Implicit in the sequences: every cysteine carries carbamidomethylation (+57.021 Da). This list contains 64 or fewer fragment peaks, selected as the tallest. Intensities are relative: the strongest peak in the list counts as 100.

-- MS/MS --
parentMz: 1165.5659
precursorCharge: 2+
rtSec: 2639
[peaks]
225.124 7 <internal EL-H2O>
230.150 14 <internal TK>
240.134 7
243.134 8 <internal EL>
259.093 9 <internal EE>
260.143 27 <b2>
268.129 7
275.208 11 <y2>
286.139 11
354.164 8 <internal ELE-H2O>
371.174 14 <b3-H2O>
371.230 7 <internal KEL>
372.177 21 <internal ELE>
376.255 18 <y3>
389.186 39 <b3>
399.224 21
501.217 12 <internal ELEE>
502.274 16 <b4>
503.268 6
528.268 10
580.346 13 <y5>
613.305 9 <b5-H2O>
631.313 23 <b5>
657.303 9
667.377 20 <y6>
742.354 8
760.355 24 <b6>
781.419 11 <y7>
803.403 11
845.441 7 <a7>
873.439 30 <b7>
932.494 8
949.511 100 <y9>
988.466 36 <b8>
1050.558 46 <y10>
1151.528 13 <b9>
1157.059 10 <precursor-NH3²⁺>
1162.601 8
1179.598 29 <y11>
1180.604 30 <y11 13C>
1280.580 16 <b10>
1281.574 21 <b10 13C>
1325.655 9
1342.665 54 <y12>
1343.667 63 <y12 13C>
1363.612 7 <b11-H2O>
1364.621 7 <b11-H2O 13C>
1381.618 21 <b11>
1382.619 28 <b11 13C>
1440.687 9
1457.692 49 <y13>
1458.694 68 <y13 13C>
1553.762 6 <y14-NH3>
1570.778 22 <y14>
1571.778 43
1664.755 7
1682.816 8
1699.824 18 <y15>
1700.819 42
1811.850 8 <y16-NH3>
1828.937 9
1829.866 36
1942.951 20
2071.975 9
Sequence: MKELEELDYETPANSGFTKK
Estimated probability: 99%
Alternatives: -
Calculated mass: 2329.1148 Da; Share of listed intensity explained: 77%; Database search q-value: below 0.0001; Protein: 30S ribosomal protein S2 (rpsB, A0ACD4B1K3); Precursor neutral mass: 2329.117 Da; Order not fixed by the main ion series: M1-K2, P12-A13, G16-F17

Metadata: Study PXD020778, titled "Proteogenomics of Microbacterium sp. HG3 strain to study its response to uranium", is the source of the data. The biological source of the sample is Microbacterium sp. Recorded for this sample: strain: HG3. The sample was digested using trypsin. Note that the instrument was Q Exactive HF.